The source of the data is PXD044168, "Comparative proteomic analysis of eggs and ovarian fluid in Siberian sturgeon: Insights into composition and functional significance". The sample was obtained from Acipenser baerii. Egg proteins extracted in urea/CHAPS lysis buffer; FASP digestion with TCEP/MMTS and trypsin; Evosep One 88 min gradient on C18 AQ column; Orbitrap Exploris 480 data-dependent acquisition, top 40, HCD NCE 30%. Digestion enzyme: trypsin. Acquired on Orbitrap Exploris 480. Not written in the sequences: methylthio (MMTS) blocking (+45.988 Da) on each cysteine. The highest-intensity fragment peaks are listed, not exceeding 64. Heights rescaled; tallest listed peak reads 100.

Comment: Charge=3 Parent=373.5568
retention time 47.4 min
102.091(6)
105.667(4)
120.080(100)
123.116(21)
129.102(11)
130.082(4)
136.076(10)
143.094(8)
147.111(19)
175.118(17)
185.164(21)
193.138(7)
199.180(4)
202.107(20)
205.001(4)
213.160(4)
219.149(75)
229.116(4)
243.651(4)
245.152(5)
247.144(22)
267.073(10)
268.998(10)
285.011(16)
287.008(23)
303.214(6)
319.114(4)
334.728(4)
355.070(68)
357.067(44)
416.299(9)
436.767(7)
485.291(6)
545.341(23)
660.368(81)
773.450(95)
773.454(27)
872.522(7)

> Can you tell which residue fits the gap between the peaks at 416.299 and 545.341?
The residue mass of glutamate (E) is 129.043, which matches the gap of 129.042.

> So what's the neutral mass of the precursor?
Multiplying (m/z − 1.00728) by 3 gives a neutral mass of 1117.649 Da.

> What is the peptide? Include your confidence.
1) VFVLDELKR	very strong

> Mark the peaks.
120.08 immonium F, 175.12 y1, 185.16 internal VL-CO, 213.16 internal VL, 219.15 a2, 229.12 internal LD, 247.14 b2, 303.21 y2, 416.30 y3, 436.77 y7^2, 545.34 y4, 660.37 y5, 773.45 y6, 872.52 y7

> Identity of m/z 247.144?
Ion b2 is the peak at m/z 247.144: the first 2 residues (VF), charge 1+.

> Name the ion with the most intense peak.
At m/z 120.080 the ion is immonium F, which denotes the immonium ion of phenylalanine.

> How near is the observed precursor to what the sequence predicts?
m/z calculated: 373.5571. Resulting error: -0.9 ppm.

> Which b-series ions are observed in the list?
b2.